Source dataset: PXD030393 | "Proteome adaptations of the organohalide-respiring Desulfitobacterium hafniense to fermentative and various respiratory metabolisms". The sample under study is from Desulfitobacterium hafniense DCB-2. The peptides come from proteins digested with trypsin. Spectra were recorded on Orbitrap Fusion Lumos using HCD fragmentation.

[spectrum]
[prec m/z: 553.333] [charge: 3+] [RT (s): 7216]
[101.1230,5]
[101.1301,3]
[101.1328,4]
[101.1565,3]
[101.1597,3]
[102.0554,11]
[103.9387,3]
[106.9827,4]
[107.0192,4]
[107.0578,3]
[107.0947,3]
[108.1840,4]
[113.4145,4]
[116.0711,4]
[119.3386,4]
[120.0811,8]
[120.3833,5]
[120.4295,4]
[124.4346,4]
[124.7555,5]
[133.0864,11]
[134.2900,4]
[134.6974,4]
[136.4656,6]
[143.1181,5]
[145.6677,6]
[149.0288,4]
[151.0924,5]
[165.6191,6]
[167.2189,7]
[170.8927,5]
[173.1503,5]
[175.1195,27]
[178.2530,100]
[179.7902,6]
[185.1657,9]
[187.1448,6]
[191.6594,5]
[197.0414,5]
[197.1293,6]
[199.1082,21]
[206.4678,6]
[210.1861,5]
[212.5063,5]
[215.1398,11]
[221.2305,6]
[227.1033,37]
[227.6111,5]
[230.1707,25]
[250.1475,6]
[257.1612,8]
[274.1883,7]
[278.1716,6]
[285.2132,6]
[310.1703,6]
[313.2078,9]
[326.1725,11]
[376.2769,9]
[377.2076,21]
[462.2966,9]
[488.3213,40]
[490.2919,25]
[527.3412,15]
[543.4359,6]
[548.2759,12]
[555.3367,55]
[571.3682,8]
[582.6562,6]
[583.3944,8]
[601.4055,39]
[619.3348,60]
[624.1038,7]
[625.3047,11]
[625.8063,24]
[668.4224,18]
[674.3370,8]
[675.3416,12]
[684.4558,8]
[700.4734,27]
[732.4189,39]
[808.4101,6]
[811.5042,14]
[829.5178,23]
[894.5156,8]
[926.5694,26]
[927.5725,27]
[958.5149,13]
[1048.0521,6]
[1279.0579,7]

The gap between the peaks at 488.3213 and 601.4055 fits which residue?
Delta = 113.0842; match: leucine or isoleucine (L/I) (residue mass 113.0841).

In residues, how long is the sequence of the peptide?
12 residues long.

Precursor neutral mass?
Taking the proton mass 1.00728 off the m/z and then multiplying by 3 gives 1656.977 Da.

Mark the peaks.
175.1195 is y1, 274.1883 is y2, 488.3213 is y4, 601.4055 is y5, 700.4734 is y6, 829.5178 is y7, 926.5694 is y8, 377.2076 is b1, 490.2919 is b2, 619.3348 is b3, 732.4189 is b4, 958.5149 is b6, 257.1612 is y2-NH3, 583.3944 is y5-H2O, 811.5042 is y7-H2O, 555.3367 is b3-CH4SO, 668.4224 is b4-CH4SO, 894.5156 is b6-CH4SO, 462.2966 is a2, 326.1725 is int(PEV), 102.0554 is immonium E, 230.1707 is whole tag, 927.5725 is y8 isotope

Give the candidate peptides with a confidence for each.
(+229.16)-M(+15.99)LELPEVLTLVR
ID confidence: 99%

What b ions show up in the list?
b1, b2, b3, b4 and b6.

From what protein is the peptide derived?
Formamidopyrimidine-DNA glycosylase (Dhaf_0761, B8FW39), residues 1 to 12.

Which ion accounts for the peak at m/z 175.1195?
The peak at m/z 175.1195 is y1: the last residue (R), charge 1+.